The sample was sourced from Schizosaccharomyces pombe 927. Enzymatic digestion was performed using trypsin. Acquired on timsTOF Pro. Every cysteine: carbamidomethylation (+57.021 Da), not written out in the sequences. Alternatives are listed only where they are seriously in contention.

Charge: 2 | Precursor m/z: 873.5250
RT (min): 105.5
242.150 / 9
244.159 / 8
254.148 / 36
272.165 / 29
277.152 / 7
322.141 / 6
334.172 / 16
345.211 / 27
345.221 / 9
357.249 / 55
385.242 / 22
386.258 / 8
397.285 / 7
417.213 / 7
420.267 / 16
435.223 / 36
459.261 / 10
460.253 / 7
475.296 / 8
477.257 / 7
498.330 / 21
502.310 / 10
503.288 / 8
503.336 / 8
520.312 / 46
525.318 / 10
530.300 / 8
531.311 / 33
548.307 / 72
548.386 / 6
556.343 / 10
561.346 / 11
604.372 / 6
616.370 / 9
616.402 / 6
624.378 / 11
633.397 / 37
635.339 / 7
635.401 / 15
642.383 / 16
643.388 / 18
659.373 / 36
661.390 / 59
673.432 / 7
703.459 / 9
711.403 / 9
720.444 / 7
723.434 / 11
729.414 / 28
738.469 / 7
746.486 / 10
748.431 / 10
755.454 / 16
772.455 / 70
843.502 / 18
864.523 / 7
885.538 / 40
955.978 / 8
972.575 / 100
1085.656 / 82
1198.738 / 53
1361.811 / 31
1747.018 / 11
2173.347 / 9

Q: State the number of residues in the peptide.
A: 16 residues long.

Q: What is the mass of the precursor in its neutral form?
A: 1745.035 Da, which is the difference m/z − 1.00728 multiplied by 2.

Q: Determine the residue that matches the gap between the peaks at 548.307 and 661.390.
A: A residue mass of 113.084, that of leucine or isoleucine (L/I), matches the observed gap of 113.083.

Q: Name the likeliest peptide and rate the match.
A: LTGIYIISLLQSVTPK
Match confidence: near certain, 99%

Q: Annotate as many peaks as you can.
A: 242.15 -> internal-LQ | 254.15 -> b3-H2O | 272.17 -> b3 | 277.15 -> internal-IY | 345.21 -> y3 | 357.25 -> a4 | 385.24 -> b4 | 435.22 -> internal-TGIY | 520.31 -> a5 | 530.30 -> b5-H2O | 531.31 -> y5 | 548.31 -> b5 | 633.40 -> a6 | 643.39 -> b6-H2O | 659.37 -> y6 | 661.39 -> b6 | 772.46 -> y7 | 843.50 -> b8-H2O | 864.52 -> p-H2O 2+ | 885.54 -> y8 | 972.58 -> y9 | 1085.66 -> y10 | 1198.74 -> y11 | 1361.81 -> y12

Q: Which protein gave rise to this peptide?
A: Probable mitochondrial import receptor subunit tom40 (tom40, O13656), residues 162 to 177.

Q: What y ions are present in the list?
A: y3, y5, y6, y7, y8, y9, y10, y11 and y12.

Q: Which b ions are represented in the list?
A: b3, b4, b5 and b6.